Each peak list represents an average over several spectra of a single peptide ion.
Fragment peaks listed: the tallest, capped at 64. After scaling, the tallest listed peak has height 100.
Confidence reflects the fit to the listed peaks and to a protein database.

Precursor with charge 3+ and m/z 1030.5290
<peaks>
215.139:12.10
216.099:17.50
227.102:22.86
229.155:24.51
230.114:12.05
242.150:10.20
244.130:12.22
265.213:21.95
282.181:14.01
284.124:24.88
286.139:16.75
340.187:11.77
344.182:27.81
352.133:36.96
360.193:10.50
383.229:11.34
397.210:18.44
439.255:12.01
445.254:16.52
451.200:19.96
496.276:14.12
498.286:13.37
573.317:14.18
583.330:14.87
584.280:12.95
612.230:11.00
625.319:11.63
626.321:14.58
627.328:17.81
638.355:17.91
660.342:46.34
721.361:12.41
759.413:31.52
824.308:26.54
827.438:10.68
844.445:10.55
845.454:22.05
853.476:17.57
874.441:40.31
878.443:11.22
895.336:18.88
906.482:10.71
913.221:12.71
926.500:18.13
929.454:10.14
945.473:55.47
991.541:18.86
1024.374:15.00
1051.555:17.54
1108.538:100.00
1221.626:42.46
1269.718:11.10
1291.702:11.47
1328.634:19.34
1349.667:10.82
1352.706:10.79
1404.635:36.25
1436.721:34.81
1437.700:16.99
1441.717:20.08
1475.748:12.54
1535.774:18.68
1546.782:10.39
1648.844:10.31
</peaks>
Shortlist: {"GYMVGPN(+0.98)GPVNLQIIVSQLYADVSQGNVR": "favoured, 65%", "GYMVGPNGPVNLQ(+0.98)IIVSQLYADVSQGNVR": "outside chance, 20%", "GYMVGPNGPVN(+0.98)LQIIVSQLYADVSQGNVR": "outside chance, 10%"}
The doubt is over which residue is modified.
Protein match: Uncharacterized lipoprotein YajG (yajG, P0ADA5) | Position in protein: 92-120
Ion assignments for the first candidate:
  216.099 int. SQ
  242.150 int. LQ
  286.139 int. ADV
  352.133 b(3)
  445.254 y(4)
  451.200 b(4)
  573.317 y(5)
  660.342 y(6)
  759.413 y(7)
  874.441 y(8)
  945.473 y(9)
  1108.538 y(10)
  1221.626 y(11)
  1291.702 y(24)(2+)
  1328.634 b(13)
  1349.667 y(12)
  1436.721 y(13)
  1441.717 b(14)
  1535.774 y(14)
  1648.844 y(15)

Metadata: This one is from Escherichia coli. Fragmentation | HCD.